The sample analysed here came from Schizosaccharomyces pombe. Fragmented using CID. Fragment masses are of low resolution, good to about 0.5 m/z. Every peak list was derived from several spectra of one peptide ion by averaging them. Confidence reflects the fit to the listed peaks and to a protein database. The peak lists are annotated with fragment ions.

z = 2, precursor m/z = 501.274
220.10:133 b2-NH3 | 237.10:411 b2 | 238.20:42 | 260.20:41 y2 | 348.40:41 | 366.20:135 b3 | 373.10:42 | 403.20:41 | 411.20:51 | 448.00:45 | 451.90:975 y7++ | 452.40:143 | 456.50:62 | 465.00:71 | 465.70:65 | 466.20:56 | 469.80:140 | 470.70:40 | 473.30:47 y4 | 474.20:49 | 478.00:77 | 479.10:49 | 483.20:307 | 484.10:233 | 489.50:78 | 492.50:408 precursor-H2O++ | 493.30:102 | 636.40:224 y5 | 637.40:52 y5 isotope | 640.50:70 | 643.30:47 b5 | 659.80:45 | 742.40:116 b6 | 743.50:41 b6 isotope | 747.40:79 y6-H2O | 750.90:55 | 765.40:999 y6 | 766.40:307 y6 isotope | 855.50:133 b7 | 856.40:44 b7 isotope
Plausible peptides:
1) VHEYNVIK (firm)
Mods: none
Monoisotopic mass: 1000.5342 Da
Explained intensity: 69%
Bond coverage: 7 of 7
Protein: Acetyl-CoA carboxylase (cut6, P78820)
Order taken from the database: none